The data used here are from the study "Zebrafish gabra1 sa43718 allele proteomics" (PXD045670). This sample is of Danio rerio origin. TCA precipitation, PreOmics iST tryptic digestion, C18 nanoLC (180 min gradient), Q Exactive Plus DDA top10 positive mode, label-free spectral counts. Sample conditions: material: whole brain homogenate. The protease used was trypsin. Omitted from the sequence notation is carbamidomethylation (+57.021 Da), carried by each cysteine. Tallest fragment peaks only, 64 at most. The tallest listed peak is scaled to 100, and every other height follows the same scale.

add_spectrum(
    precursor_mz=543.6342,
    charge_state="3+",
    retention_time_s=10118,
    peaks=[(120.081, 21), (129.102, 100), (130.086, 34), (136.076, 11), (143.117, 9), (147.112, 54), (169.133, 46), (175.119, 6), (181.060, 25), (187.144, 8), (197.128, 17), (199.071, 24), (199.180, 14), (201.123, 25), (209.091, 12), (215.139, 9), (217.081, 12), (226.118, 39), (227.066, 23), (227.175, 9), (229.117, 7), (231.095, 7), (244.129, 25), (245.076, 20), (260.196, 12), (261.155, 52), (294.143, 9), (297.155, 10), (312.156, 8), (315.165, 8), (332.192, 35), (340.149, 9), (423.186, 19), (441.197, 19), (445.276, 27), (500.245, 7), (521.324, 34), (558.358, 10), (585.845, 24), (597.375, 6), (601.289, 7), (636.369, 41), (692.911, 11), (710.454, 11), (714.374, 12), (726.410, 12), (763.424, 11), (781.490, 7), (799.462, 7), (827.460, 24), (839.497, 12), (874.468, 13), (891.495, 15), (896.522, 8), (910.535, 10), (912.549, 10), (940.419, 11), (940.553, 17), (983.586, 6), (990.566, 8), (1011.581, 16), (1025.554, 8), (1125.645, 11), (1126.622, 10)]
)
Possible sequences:
- EDLTEVRDLLLANK, probability 99%
Mods: none
Precursor error: +1.6 ppm
Backbone bonds with an ion: 9 of 13
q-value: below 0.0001
From protein: Large ribosomal subunit protein uL10 (rplp0, Q9PV90)
Position in protein: 93-106
Taxon: Danio rerio
Order not fixed by the main ion series: E1-D2, V6-L9
What each peak is: 129.102: y1-H2O, 130.086: y1-NH3, 147.112: y1, 217.081: a2, 227.066: b2-H2O, 244.129: y2-NH3, 245.076: b2, 261.155: y2, 315.165: y3-NH3, 332.192: y3, 340.149: b3-H2O, 441.197: b4-H2O, 445.276: y4, 500.245: internal-EVRD, 521.324: y9^2+, 558.358: y5, 585.845: y10^2+, 636.369: y11^2+, 692.911: y12^2+